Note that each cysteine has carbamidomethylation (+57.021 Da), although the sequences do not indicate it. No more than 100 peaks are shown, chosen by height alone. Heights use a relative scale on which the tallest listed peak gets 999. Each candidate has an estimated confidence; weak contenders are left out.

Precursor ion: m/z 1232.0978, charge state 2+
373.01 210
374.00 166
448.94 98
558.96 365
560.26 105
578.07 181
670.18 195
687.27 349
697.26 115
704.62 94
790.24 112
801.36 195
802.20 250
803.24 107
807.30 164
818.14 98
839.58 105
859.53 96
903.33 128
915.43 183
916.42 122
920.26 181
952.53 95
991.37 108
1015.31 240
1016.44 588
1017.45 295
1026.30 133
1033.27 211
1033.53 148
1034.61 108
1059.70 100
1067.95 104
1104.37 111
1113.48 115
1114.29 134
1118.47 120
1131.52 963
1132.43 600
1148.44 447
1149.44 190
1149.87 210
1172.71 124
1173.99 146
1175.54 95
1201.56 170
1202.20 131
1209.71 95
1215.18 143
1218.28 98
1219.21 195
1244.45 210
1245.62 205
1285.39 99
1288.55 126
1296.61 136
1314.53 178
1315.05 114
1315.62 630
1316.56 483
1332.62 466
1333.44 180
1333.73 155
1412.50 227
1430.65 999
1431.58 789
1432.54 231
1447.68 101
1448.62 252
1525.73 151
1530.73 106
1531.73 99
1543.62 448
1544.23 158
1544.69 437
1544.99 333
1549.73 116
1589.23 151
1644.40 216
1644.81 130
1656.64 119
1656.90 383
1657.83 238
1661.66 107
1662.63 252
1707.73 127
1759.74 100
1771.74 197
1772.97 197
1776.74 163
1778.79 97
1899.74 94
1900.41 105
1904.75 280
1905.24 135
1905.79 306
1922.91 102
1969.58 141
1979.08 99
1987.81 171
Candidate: ITDFSQDLLDALDTLDQWPEK [high]
PTMs: none
Chemical formula: C110H167N25O39
Precursor error: -1.7 ppm
Matched intensity: 58%
Bonds covered: 15 of 20
Precursor neutral mass: 2462.181 Da
Residues the ladder does not order: T2-S5, P19-K21
Peak annotations: 373.01 = y3, 687.27 = y5, 802.20 = y6, 915.43 = y7, 1016.44 = y8, 1131.52 = y9, 1244.45 = y10, 1315.62 = y11, 1430.65 = y12, 1543.62 = y13, 1656.90 = y14, 1771.74 = y15, 1899.74 = y16, 1175.54 = y20(2+), 807.30 = b7, 920.26 = b8, 1033.53 = b9, 1148.44 = b10, 1332.62 = b12, 1447.68 = b13, 1661.66 = b15, 1776.74 = b16, 1904.75 = b17, 1113.48 = y9-H2O, 1525.73 = y13-H2O, 790.24 = b7-NH3, 903.33 = b8-NH3, 1201.56 = b11-H2O, 1314.53 = b12-H2O, 1530.73 = b14-H2O, 1644.81 = b15-NH3, 1759.74 = b16-NH3, 803.24 = y6+i, 916.42 = y7+i, 1017.45 = y8+i, 1034.61 = b9+i, 1132.43 = y9+i, 1149.44 = b10+i, 1245.62 = y10+i, 1316.56 = y11+i, 1333.44 = b12+i, 1431.58 = y12+i, 1531.73 = b14-H2O+i, 1657.83 = y14+i

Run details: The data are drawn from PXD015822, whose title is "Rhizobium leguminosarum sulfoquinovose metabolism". The specimen is from Rhizobium cf. leguminosarum. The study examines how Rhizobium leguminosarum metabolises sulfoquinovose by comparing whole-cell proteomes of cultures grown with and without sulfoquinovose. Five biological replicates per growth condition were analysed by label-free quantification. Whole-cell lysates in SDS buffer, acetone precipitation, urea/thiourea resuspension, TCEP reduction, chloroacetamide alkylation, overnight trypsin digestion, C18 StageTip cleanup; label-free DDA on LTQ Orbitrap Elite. Sample conditions: material: whole cell lysate; treatment: sulfoquinovose. The peptides come from proteins digested with trypsin. Instrument: LTQ Orbitrap Elite (fragmentation by CID). Fragment masses are of low resolution, good to about 0.5 m/z.